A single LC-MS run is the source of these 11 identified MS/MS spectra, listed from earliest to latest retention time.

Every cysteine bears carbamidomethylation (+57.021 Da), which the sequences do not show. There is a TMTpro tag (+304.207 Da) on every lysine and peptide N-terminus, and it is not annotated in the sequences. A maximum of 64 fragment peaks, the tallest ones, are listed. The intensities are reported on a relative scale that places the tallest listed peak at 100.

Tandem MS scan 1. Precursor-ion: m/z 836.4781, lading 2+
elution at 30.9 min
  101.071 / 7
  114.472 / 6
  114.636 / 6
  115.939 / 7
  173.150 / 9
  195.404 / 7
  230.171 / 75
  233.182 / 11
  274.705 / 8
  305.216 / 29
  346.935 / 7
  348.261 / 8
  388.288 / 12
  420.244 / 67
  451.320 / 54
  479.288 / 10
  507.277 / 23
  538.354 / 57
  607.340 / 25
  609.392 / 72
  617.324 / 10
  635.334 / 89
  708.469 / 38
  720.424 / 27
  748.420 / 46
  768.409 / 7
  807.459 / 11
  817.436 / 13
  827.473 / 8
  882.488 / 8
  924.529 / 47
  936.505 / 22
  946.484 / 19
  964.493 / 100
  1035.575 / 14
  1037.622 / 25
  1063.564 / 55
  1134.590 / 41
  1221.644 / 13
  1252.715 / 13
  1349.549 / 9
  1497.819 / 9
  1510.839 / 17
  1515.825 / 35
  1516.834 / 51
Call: DSQLSEVASK
ID confidence: confident
Runners-up: none
PTMs: only the fixed ones | Error: +4.8 ppm | Intensity explained: 75%
Annotated peaks:
  101.071 / 7 [Q immonium]
  114.472 / 6 [n/a]
  114.636 / 6 [n/a]
  115.939 / 7 [n/a]
  173.150 / 9 [n/a]
  195.404 / 7 [n/a]
  230.171 / 75 [n/a]
  233.182 / 11 [n/a]
  274.705 / 8 [n/a]
  305.216 / 29 [tag ion]
  346.935 / 7 [n/a]
  348.261 / 8 [n/a]
  388.288 / 12 [n/a]
  420.244 / 67 [b1+]
  451.320 / 54 [y1+]
  479.288 / 10 [a2+]
  507.277 / 23 [b2+]
  538.354 / 57 [y2+]
  607.340 / 25 [a3+]
  609.392 / 72 [y3+]
  617.324 / 10 [b3-H2O+]
  635.334 / 89 [b3+]
  708.469 / 38 [y4+]
  720.424 / 27 [a4+]
  748.420 / 46 [b4+]
  768.409 / 7 [n/a]
  807.459 / 11 [n/a]
  817.436 / 13 [b5-H2O+]
  827.473 / 8 [parent-H2O++]
  882.488 / 8 [n/a]
  924.529 / 47 [y6+]
  936.505 / 22 [a6+]
  946.484 / 19 [b6-H2O+]
  964.493 / 100 [b6+]
  1035.575 / 14 [a7+]
  1037.622 / 25 [y7+]
  1063.564 / 55 [b7+]
  1134.590 / 41 [b8+]
  1221.644 / 13 [b9+]
  1252.715 / 13 [y9+]
  1349.549 / 9 [n/a]
  1497.819 / 9 [n/a]
  1510.839 / 17 [n/a]
  1515.825 / 35 [n/a]
  1516.834 / 51 [n/a]

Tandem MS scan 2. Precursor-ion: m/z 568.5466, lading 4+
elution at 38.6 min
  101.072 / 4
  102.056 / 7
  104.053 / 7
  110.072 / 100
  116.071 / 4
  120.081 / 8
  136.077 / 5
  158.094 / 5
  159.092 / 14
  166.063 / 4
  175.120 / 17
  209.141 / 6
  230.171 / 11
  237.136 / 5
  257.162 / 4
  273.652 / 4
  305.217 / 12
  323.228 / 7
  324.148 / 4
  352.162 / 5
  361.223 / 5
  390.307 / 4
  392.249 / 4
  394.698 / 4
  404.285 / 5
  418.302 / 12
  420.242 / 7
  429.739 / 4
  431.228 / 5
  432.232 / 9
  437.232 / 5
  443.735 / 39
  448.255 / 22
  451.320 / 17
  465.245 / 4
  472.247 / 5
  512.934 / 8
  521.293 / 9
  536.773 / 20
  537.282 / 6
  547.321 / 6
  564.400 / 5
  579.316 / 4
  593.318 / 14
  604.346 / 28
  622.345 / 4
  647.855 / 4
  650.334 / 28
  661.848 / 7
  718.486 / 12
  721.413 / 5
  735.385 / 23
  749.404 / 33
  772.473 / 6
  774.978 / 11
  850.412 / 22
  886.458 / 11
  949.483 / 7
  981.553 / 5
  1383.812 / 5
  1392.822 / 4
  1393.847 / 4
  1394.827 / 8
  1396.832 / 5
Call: SEEVHWLHVDMGVSSVR
ID confidence: confident
Runners-up: none
PTMs: only the fixed ones | Error: +5.9 ppm | Intensity explained: 72%
Annotated peaks:
  101.072 / 4 [n/a]
  102.056 / 7 [E immonium]
  104.053 / 7 [M immonium]
  110.072 / 100 [H immonium]
  116.071 / 4 [n/a]
  120.081 / 8 [n/a]
  136.077 / 5 [n/a]
  158.094 / 5 [y1-NH3+]
  159.092 / 14 [W immonium]
  166.063 / 4 [n/a]
  175.120 / 17 [y1+]
  209.141 / 6 [internal-VH-CO]
  230.171 / 11 [n/a]
  237.136 / 5 [internal-VH]
  257.162 / 4 [y2-NH3+]
  273.652 / 4 [n/a]
  305.217 / 12 [tag ion]
  323.228 / 7 [n/a]
  324.148 / 4 [internal-HW]
  352.162 / 5 [internal-HVD]
  361.223 / 5 [y3+]
  390.307 / 4 [n/a]
  392.249 / 4 [b1+]
  394.698 / 4 [n/a]
  404.285 / 5 [n/a]
  418.302 / 12 [n/a]
  420.242 / 7 [n/a]
  429.739 / 4 [n/a]
  431.228 / 5 [y4-NH3+]
  432.232 / 9 [n/a]
  437.232 / 5 [internal-HWL]
  443.735 / 39 [b5++]
  448.255 / 22 [y4+]
  451.320 / 17 [n/a]
  465.245 / 4 [internal-LHVD]
  472.247 / 5 [n/a]
  512.934 / 8 [b10+++]
  521.293 / 9 [b2+]
  536.773 / 20 [b6++]
  537.282 / 6 [n/a]
  547.321 / 6 [y5+]
  564.400 / 5 [n/a]
  579.316 / 4 [n/a]
  593.318 / 14 [b7++]
  604.346 / 28 [y6+]
  622.345 / 4 [a3+]
  647.855 / 4 [n/a]
  650.334 / 28 [b3+]
  661.848 / 7 [b8++]
  718.486 / 12 [n/a]
  721.413 / 5 [a4+]
  735.385 / 23 [y7+]
  749.404 / 33 [b4+]
  772.473 / 6 [n/a]
  774.978 / 11 [n/a]
  850.412 / 22 [y8+]
  886.458 / 11 [b5+]
  949.483 / 7 [y9+]
  981.553 / 5 [n/a]
  1383.812 / 5 [n/a]
  1392.822 / 4 [n/a]
  1393.847 / 4 [n/a]
  1394.827 / 8 [n/a]
  1396.832 / 5 [n/a]

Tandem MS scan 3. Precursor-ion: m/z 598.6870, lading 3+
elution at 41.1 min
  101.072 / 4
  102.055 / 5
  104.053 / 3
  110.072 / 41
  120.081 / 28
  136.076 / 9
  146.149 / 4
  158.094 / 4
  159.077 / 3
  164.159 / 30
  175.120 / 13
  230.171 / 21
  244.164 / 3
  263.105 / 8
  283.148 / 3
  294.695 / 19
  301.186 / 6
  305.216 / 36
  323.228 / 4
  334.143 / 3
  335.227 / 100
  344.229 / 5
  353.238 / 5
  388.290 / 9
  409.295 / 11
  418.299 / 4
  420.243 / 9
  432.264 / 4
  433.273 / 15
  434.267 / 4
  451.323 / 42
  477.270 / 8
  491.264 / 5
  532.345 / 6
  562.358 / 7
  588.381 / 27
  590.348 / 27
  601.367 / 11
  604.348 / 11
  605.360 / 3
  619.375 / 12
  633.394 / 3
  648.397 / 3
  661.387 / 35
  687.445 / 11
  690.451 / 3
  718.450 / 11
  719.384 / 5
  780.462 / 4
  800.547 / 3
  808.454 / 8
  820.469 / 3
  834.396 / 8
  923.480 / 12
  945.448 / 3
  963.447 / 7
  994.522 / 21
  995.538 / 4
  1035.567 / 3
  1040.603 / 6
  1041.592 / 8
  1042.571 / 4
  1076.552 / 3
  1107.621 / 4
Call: DLIVSQM[+15.9949]VHK
ID confidence: fairly confident
Runners-up: none
PTMs: oxidation on M7 | Error: +1.4 ppm | Intensity explained: 27%
Annotated peaks:
  101.072 / 4 [Q immonium]
  102.055 / 5 [n/a]
  104.053 / 3 [M immonium]
  110.072 / 41 [H immonium]
  120.081 / 28 [n/a]
  136.076 / 9 [n/a]
  146.149 / 4 [n/a]
  158.094 / 4 [n/a]
  159.077 / 3 [n/a]
  164.159 / 30 [n/a]
  175.120 / 13 [n/a]
  230.171 / 21 [n/a]
  244.164 / 3 [n/a]
  263.105 / 8 [n/a]
  283.148 / 3 [n/a]
  294.695 / 19 [y2++]
  301.186 / 6 [n/a]
  305.216 / 36 [tag ion]
  323.228 / 4 [n/a]
  334.143 / 3 [n/a]
  335.227 / 100 [n/a]
  344.229 / 5 [y3++]
  353.238 / 5 [n/a]
  388.290 / 9 [n/a]
  409.295 / 11 [n/a]
  418.299 / 4 [n/a]
  420.243 / 9 [b1+]
  432.264 / 4 [n/a]
  433.273 / 15 [n/a]
  434.267 / 4 [n/a]
  451.323 / 42 [y1+]
  477.270 / 8 [n/a]
  491.264 / 5 [n/a]
  532.345 / 6 [n/a]
  562.358 / 7 [n/a]
  588.381 / 27 [y2+]
  590.348 / 27 [n/a]
  601.367 / 11 [n/a]
  604.348 / 11 [n/a]
  605.360 / 3 [n/a]
  619.375 / 12 [n/a]
  633.394 / 3 [n/a]
  648.397 / 3 [n/a]
  661.387 / 35 [n/a]
  687.445 / 11 [y3+]
  690.451 / 3 [n/a]
  718.450 / 11 [n/a]
  719.384 / 5 [n/a]
  780.462 / 4 [n/a]
  800.547 / 3 [n/a]
  808.454 / 8 [n/a]
  820.469 / 3 [n/a]
  834.396 / 8 [n/a]
  923.480 / 12 [n/a]
  945.448 / 3 [n/a]
  963.447 / 7 [n/a]
  994.522 / 21 [n/a]
  995.538 / 4 [n/a]
  1035.567 / 3 [n/a]
  1040.603 / 6 [n/a]
  1041.592 / 8 [n/a]
  1042.571 / 4 [n/a]
  1076.552 / 3 [n/a]
  1107.621 / 4 [n/a]
Probably co-isolated: QVSVLEDDLSQTR (3+), giving y1+ 175.120, b2+ 532.345, y5+ 604.348, b3+ 619.375, b4+ 718.450, y7+ 834.396, y8+ 963.447

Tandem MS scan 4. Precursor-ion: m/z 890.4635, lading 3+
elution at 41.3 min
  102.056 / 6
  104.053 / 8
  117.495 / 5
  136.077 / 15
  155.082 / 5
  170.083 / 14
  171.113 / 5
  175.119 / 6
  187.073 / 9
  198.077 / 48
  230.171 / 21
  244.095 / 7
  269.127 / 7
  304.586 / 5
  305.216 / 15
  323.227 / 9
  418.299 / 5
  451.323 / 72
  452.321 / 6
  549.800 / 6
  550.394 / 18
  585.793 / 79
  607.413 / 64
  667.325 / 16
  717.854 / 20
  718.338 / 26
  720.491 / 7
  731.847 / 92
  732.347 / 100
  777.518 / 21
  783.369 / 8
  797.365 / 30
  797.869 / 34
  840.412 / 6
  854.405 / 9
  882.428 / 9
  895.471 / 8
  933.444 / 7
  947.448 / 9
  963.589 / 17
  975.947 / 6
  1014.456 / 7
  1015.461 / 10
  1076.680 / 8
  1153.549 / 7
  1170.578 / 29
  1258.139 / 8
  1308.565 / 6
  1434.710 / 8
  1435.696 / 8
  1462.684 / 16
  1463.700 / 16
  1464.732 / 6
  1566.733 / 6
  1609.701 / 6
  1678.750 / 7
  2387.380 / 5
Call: RTGYESGDYEMLGEGLGVK
ID confidence: confident
Runners-up: none
PTMs: only the fixed ones | Error: +0.9 ppm | Intensity explained: 69%
Annotated peaks:
  102.056 / 6 [E immonium]
  104.053 / 8 [M immonium]
  117.495 / 5 [n/a]
  136.077 / 15 [Y immonium]
  155.082 / 5 [n/a]
  170.083 / 14 [n/a]
  171.113 / 5 [internal-LG]
  175.119 / 6 [n/a]
  187.073 / 9 [internal-GE]
  198.077 / 48 [n/a]
  230.171 / 21 [n/a]
  244.095 / 7 [internal-GEG]
  269.127 / 7 [n/a]
  304.586 / 5 [n/a]
  305.216 / 15 [tag ion]
  323.227 / 9 [n/a]
  418.299 / 5 [n/a]
  451.323 / 72 [y1+]
  452.321 / 6 [n/a]
  549.800 / 6 [n/a]
  550.394 / 18 [y2+]
  585.793 / 79 [b8++]
  607.413 / 64 [y3+]
  667.325 / 16 [b9++]
  717.854 / 20 [n/a]
  718.338 / 26 [n/a]
  720.491 / 7 [y4+]
  731.847 / 92 [b10++]
  732.347 / 100 [b10++ iso1]
  777.518 / 21 [y5+]
  783.369 / 8 [n/a]
  797.365 / 30 [b11++]
  797.869 / 34 [b11++ iso1]
  840.412 / 6 [n/a]
  854.405 / 9 [n/a]
  882.428 / 9 [b13++]
  895.471 / 8 [n/a]
  933.444 / 7 [n/a]
  947.448 / 9 [n/a]
  963.589 / 17 [y7+]
  975.947 / 6 [n/a]
  1014.456 / 7 [n/a]
  1015.461 / 10 [n/a]
  1076.680 / 8 [y8+]
  1153.549 / 7 [b8-NH3+]
  1170.578 / 29 [b8+]
  1258.139 / 8 [n/a]
  1308.565 / 6 [n/a]
  1434.710 / 8 [n/a]
  1435.696 / 8 [n/a]
  1462.684 / 16 [b10+]
  1463.700 / 16 [b10+ iso1]
  1464.732 / 6 [n/a]
  1566.733 / 6 [n/a]
  1609.701 / 6 [n/a]
  1678.750 / 7 [n/a]
  2387.380 / 5 [n/a]

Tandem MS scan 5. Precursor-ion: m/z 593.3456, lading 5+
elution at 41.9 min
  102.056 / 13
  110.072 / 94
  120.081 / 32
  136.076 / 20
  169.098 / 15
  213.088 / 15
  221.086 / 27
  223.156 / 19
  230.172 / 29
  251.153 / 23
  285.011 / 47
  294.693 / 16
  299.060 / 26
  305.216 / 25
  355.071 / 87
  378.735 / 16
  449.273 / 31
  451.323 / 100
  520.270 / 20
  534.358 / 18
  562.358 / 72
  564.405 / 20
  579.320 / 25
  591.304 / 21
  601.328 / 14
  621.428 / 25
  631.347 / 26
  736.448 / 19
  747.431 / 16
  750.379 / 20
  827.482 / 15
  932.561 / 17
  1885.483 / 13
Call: GSLPPAALEPQTTVIHNPVDGIK
ID confidence: fairly confident
Runners-up: none
PTMs: only the fixed ones | Error: +4.4 ppm | Intensity explained: 52%
Annotated peaks:
  102.056 / 13 [E immonium]
  110.072 / 94 [H immonium]
  120.081 / 32 [n/a]
  136.076 / 20 [n/a]
  169.098 / 15 [internal-PA]
  213.088 / 15 [n/a]
  221.086 / 27 [n/a]
  223.156 / 19 [internal-IH-CO]
  230.172 / 29 [n/a]
  251.153 / 23 [internal-IH]
  285.011 / 47 [n/a]
  294.693 / 16 [n/a]
  299.060 / 26 [n/a]
  305.216 / 25 [tag ion]
  355.071 / 87 [n/a]
  378.735 / 16 [n/a]
  449.273 / 31 [b2+]
  451.323 / 100 [y1+]
  520.270 / 20 [n/a]
  534.358 / 18 [a3+]
  562.358 / 72 [b3+]
  564.405 / 20 [y2+]
  579.320 / 25 [n/a]
  591.304 / 21 [n/a]
  601.328 / 14 [n/a]
  621.428 / 25 [y3+]
  631.347 / 26 [n/a]
  736.448 / 19 [y4+]
  747.431 / 16 [n/a]
  750.379 / 20 [n/a]
  827.482 / 15 [b6+]
  932.561 / 17 [y6+]
  1885.483 / 13 [n/a]

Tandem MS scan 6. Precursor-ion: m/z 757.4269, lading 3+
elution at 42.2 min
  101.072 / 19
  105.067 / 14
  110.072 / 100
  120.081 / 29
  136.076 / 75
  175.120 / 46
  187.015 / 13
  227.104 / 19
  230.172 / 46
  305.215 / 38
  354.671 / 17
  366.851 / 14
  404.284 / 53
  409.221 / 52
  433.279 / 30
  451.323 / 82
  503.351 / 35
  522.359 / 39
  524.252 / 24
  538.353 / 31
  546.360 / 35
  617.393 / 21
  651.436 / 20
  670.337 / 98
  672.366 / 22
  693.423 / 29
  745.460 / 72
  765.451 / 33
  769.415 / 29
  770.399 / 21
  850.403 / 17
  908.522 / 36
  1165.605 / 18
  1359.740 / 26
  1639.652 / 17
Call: VVNQYQELVQNEAK
ID confidence: confident
Runners-up: none
PTMs: only the fixed ones | Error: +1.1 ppm | Intensity explained: 43%
Annotated peaks:
  101.072 / 19 [Q immonium]
  105.067 / 14 [n/a]
  110.072 / 100 [n/a]
  120.081 / 29 [n/a]
  136.076 / 75 [Y immonium]
  175.120 / 46 [n/a]
  187.015 / 13 [n/a]
  227.104 / 19 [n/a]
  230.172 / 46 [n/a]
  305.215 / 38 [tag ion]
  354.671 / 17 [n/a]
  366.851 / 14 [n/a]
  404.284 / 53 [b1+]
  409.221 / 52 [n/a]
  433.279 / 30 [n/a]
  451.323 / 82 [y1+]
  503.351 / 35 [b2+]
  522.359 / 39 [y2+]
  524.252 / 24 [n/a]
  538.353 / 31 [n/a]
  546.360 / 35 [n/a]
  617.393 / 21 [b3+]
  651.436 / 20 [n/a]
  670.337 / 98 [n/a]
  672.366 / 22 [n/a]
  693.423 / 29 [n/a]
  745.460 / 72 [b4+]
  765.451 / 33 [y4+]
  769.415 / 29 [n/a]
  770.399 / 21 [n/a]
  850.403 / 17 [n/a]
  908.522 / 36 [b5+]
  1165.605 / 18 [b7+]
  1359.740 / 26 [b9-H2O+]
  1639.652 / 17 [n/a]

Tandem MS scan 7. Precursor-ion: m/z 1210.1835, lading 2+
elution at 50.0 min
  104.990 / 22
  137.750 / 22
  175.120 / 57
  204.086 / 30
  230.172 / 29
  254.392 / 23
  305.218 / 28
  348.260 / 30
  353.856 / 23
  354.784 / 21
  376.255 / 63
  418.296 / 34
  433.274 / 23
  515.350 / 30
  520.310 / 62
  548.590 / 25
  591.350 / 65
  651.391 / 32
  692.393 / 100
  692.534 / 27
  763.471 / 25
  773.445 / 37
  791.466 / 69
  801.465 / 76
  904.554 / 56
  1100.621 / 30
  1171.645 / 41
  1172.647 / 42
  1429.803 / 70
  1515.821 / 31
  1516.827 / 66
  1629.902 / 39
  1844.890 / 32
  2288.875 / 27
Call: AGSATVLSGSIAGLEGGSQLALR
ID confidence: confident
Runners-up: none
PTMs: only the fixed ones | Error: +5.0 ppm | Intensity explained: 60%
Annotated peaks:
  104.990 / 22 [n/a]
  137.750 / 22 [n/a]
  175.120 / 57 [y1+]
  204.086 / 30 [n/a]
  230.172 / 29 [n/a]
  254.392 / 23 [n/a]
  305.218 / 28 [tag ion]
  348.260 / 30 [a1+]
  353.856 / 23 [n/a]
  354.784 / 21 [n/a]
  376.255 / 63 [b1+]
  418.296 / 34 [n/a]
  433.274 / 23 [b2+]
  515.350 / 30 [n/a]
  520.310 / 62 [b3+]
  548.590 / 25 [n/a]
  591.350 / 65 [b4+]
  651.391 / 32 [n/a]
  692.393 / 100 [b5+]
  692.534 / 27 [n/a]
  763.471 / 25 [a6+]
  773.445 / 37 [b6-H2O+]
  791.466 / 69 [b6+]
  801.465 / 76 [y8+]
  904.554 / 56 [b7+]
  1100.621 / 30 [y11+]
  1171.645 / 41 [y12+]
  1172.647 / 42 [y12+ iso1]
  1429.803 / 70 [n/a]
  1515.821 / 31 [y16+]
  1516.827 / 66 [n/a]
  1629.902 / 39 [n/a]
  1844.890 / 32 [n/a]
  2288.875 / 27 [n/a]

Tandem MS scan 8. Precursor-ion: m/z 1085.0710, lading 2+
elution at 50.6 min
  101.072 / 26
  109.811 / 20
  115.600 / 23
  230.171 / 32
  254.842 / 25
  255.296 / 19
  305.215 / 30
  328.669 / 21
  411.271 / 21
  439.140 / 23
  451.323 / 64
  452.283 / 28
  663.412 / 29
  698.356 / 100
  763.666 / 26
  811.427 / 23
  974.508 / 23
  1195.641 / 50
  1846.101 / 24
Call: FMDLYPCSASELK
ID confidence: fairly confident
Runners-up: none
PTMs: only the fixed ones | Error: +6.1 ppm | Intensity explained: 53%
Annotated peaks:
  101.072 / 26 [n/a]
  109.811 / 20 [n/a]
  115.600 / 23 [n/a]
  230.171 / 32 [n/a]
  254.842 / 25 [n/a]
  255.296 / 19 [n/a]
  305.215 / 30 [tag ion]
  328.669 / 21 [n/a]
  411.271 / 21 [n/a]
  439.140 / 23 [n/a]
  451.323 / 64 [y1+]
  452.283 / 28 [b1+]
  663.412 / 29 [n/a]
  698.356 / 100 [b3+]
  763.666 / 26 [n/a]
  811.427 / 23 [b4+]
  974.508 / 23 [b5+]
  1195.641 / 50 [y8+]
  1846.101 / 24 [n/a]

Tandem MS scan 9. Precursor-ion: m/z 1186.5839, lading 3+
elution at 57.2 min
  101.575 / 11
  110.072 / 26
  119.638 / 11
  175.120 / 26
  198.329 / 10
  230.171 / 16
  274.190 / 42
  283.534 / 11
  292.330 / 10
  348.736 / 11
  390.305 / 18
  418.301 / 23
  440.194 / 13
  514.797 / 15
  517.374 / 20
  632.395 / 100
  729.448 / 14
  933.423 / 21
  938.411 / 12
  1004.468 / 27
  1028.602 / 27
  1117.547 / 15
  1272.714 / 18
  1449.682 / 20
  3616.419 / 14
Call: LVDPLGEMLAPSWEEHATCLASAEEQDVR
ID confidence: fairly confident
Runners-up: none
PTMs: only the fixed ones | Error: +4.5 ppm | Intensity explained: 75%
Annotated peaks:
  101.575 / 11 [n/a]
  110.072 / 26 [H immonium]
  119.638 / 11 [n/a]
  175.120 / 26 [y1+]
  198.329 / 10 [n/a]
  230.171 / 16 [n/a]
  274.190 / 42 [y2+]
  283.534 / 11 [n/a]
  292.330 / 10 [n/a]
  348.736 / 11 [n/a]
  390.305 / 18 [a1+]
  418.301 / 23 [b1+]
  440.194 / 13 [n/a]
  514.797 / 15 [n/a]
  517.374 / 20 [b2+]
  632.395 / 100 [b3+]
  729.448 / 14 [b4+]
  933.423 / 21 [y8+]
  938.411 / 12 [n/a]
  1004.468 / 27 [y9+]
  1028.602 / 27 [b7+]
  1117.547 / 15 [y10+]
  1272.714 / 18 [b9+]
  1449.682 / 20 [y13+]
  3616.419 / 14 [n/a]

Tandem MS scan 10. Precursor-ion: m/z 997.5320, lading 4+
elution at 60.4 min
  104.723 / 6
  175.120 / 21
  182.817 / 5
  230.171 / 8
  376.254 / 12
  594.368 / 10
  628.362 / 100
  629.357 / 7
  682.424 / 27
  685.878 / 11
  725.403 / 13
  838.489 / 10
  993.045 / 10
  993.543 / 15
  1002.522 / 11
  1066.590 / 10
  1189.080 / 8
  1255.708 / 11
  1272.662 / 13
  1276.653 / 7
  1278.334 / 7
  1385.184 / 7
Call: AFAMIIDKLEEDINSSMTNSTAASRPPVTLR
ID confidence: fairly confident
Runners-up: none
PTMs: only the fixed ones | Error: -2.8 ppm | Intensity explained: 73%
Annotated peaks:
  104.723 / 6 [n/a]
  175.120 / 21 [y1+]
  182.817 / 5 [n/a]
  230.171 / 8 [n/a]
  376.254 / 12 [b1+]
  594.368 / 10 [b3+]
  628.362 / 100 [y12++]
  629.357 / 7 [n/a]
  682.424 / 27 [y6+]
  685.878 / 11 [n/a]
  725.403 / 13 [b4+]
  838.489 / 10 [b5+]
  993.045 / 10 [b12++]
  993.543 / 15 [b12++ iso1]
  1002.522 / 11 [n/a]
  1066.590 / 10 [b7+]
  1189.080 / 8 [n/a]
  1255.708 / 11 [y12+]
  1272.662 / 13 [n/a]
  1276.653 / 7 [n/a]
  1278.334 / 7 [n/a]
  1385.184 / 7 [n/a]

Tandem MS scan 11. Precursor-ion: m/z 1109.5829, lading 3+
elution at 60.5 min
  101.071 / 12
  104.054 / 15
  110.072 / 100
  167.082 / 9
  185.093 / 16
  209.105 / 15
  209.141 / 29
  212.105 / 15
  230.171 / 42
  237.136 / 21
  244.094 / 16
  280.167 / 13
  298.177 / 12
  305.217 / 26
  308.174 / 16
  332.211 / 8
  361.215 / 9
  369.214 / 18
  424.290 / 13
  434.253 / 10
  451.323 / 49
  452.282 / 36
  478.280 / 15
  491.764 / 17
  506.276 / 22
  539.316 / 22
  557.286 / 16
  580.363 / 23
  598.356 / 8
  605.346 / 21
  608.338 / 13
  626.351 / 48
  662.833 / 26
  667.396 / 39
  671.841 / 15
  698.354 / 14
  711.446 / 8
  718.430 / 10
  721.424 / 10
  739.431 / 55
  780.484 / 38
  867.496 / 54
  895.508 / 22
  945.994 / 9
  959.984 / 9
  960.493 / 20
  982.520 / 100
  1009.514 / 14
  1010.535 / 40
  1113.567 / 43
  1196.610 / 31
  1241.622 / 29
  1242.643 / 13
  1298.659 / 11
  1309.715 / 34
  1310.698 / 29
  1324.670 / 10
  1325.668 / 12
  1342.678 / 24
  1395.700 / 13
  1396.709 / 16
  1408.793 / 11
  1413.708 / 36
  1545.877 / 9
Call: FSSLQDMQTAPSLAHVLWDDLSEK
ID confidence: confident
Runners-up: none
PTMs: only the fixed ones | Error: +3.6 ppm | Intensity explained: 81%
Annotated peaks:
  101.071 / 12 [Q immonium]
  104.054 / 15 [M immonium]
  110.072 / 100 [H immonium]
  167.082 / 9 [internal-PS-H2O]
  185.093 / 16 [internal-PS]
  209.105 / 15 [internal-AH]
  209.141 / 29 [internal-HV-CO]
  212.105 / 15 [n/a]
  230.171 / 42 [n/a]
  237.136 / 21 [internal-HV]
  244.094 / 16 [internal-QD]
  280.167 / 13 [internal-PSL-H2O]
  298.177 / 12 [internal-PSL]
  305.217 / 26 [tag ion]
  308.174 / 16 [internal-AHV]
  332.211 / 8 [n/a]
  361.215 / 9 [n/a]
  369.214 / 18 [internal-APSL]
  424.290 / 13 [a1+]
  434.253 / 10 [n/a]
  451.323 / 49 [y1+]
  452.282 / 36 [b1+]
  478.280 / 15 [n/a]
  491.764 / 17 [n/a]
  506.276 / 22 [internal-PSLAH]
  539.316 / 22 [b2+]
  557.286 / 16 [n/a]
  580.363 / 23 [y2+]
  598.356 / 8 [a3+]
  605.346 / 21 [internal-PSLAHV]
  608.338 / 13 [b3-H2O+]
  626.351 / 48 [b3+]
  662.833 / 26 [n/a]
  667.396 / 39 [y3+]
  671.841 / 15 [n/a]
  698.354 / 14 [n/a]
  711.446 / 8 [n/a]
  718.430 / 10 [n/a]
  721.424 / 10 [b4-H2O+]
  739.431 / 55 [b4+]
  780.484 / 38 [y4+]
  867.496 / 54 [b5+]
  895.508 / 22 [y5+]
  945.994 / 9 [n/a]
  959.984 / 9 [b15++]
  960.493 / 20 [b15++ iso1]
  982.520 / 100 [b6+]
  1009.514 / 14 [b16++]
  1010.535 / 40 [y6+]
  1113.567 / 43 [b7+]
  1196.610 / 31 [y7+]
  1241.622 / 29 [b8+]
  1242.643 / 13 [n/a]
  1298.659 / 11 [n/a]
  1309.715 / 34 [y8+]
  1310.698 / 29 [n/a]
  1324.670 / 10 [b9-H2O+]
  1325.668 / 12 [b9-H2O+ iso1]
  1342.678 / 24 [b9+]
  1395.700 / 13 [b10-H2O+]
  1396.709 / 16 [b10-H2O+ iso1]
  1408.793 / 11 [n/a]
  1413.708 / 36 [b10+]
  1545.877 / 9 [n/a]

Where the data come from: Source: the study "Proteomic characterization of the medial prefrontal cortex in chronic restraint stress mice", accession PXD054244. Origin (species): Mus musculus. The sample: material: medial prefrontal cortex. Proteins were cut into peptides with trypsin. Instrument = Orbitrap Fusion Lumos.